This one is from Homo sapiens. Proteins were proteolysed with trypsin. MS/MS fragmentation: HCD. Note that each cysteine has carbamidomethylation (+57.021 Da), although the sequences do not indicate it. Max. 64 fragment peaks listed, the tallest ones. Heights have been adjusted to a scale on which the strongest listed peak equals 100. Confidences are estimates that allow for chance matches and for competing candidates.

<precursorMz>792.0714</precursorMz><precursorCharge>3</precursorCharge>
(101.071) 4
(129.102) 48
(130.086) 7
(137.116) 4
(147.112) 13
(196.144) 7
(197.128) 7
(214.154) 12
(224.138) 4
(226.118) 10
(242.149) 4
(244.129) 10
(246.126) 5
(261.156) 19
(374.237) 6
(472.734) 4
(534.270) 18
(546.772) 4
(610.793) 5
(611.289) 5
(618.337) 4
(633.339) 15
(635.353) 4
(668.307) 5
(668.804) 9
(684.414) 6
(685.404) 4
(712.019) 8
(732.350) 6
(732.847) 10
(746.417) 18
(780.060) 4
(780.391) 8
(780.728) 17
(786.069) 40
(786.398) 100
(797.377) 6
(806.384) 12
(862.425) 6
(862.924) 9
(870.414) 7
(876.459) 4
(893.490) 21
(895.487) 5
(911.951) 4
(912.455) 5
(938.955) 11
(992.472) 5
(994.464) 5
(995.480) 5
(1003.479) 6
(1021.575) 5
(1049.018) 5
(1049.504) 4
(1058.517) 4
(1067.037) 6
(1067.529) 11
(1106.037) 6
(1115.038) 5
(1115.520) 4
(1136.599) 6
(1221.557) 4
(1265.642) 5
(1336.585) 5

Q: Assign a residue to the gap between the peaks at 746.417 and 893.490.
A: The difference is 147.073, which corresponds to phenylalanine (F), residue mass 147.068.

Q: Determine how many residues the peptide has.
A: The peptide is 19 residues long.

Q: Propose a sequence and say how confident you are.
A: QLKQHQNTMEDKFIVCLNK (very high, 99%)

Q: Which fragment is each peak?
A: 786.398 -> p-NH3 3+, 129.102 -> y1-H2O, 786.069 -> p-H2O 3+, 893.490 -> y7, 261.156 -> y2, 746.417 -> y6, 534.270 -> y4, 633.339 -> y5, 147.112 -> y1, 806.384 -> y13 2+, 214.154 -> a2, 938.955 -> y15 2+, 732.847 -> b12-NH3 2+, 244.129 -> y2-NH3, 668.804 -> b11-NH3 2+, 862.924 -> b14-NH3 2+, 870.414 -> y14 2+, 130.086 -> y1-NH3, 1067.037 -> y17 2+, 862.425 -> b14-H2O 2+, 374.237 -> y3, 1106.037 -> b18-NH3 2+, 1136.599 -> y9, 797.377 -> y13-H2O 2+, 732.350 -> b12-H2O 2+, 1115.038 -> y18-NH3 2+, 994.464 -> y16-NH3 2+, 668.307 -> b11-H2O 2+, 912.455 -> b15-NH3 2+, 1049.018 -> b17-NH3 2+, 1021.575 -> y8, 611.289 -> b10-NH3 2+, 610.793 -> b10-H2O 2+, 1265.642 -> y10, 992.472 -> b16-NH3 2+, 1336.585 -> b11-NH3, 618.337 -> b5-NH3, 224.138 -> b2-H2O, 1221.557 -> b10-NH3, 1058.517 -> y17-NH3 2+, 546.772 -> b9-NH3 2+, 242.149 -> b2, 635.353 -> b5, 101.071 -> a1, 876.459 -> y7-NH3, 911.951 -> b15-H2O 2+